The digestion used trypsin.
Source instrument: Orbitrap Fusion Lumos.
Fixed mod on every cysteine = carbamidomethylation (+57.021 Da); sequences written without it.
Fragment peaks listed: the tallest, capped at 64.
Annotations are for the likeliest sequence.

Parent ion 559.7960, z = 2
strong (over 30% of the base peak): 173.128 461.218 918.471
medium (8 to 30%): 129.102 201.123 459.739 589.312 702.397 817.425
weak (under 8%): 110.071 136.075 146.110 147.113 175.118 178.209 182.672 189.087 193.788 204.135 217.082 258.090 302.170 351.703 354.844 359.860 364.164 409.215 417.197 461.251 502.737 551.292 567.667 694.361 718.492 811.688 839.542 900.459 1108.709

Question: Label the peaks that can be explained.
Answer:
129.10  y(1)-H2O+
147.11  y(1)+
173.13  a(2)+
189.09  internal-TD-CO
201.12  b(2)+
204.14  y(2)+
217.08  internal-TD
258.09  internal-PC
302.17  b(3)+
351.70  y(6)++
364.16  y(3)+
409.22  y(7)++
417.20  b(4)+
459.74  y(8)++
461.22  y(4)+
589.31  y(5)+
702.40  y(6)+
817.43  y(7)+
900.46  y(8)-H2O+
918.47  y(8)+

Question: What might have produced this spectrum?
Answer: SITDIKPCGK
ID confidence: 99%
Alternatives: n/a

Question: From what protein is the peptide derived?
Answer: Lipid/polyisoprenoid-binding YceI-like domain-containing protein (Fjoh_1778, A5FJ15), residues 107 to 116.

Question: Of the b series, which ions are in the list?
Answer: b2, b3 and b4.

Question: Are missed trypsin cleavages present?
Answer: None were missed.

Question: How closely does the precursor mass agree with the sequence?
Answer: The m/z should be 559.7973 in theory, so the error is -2.4 ppm.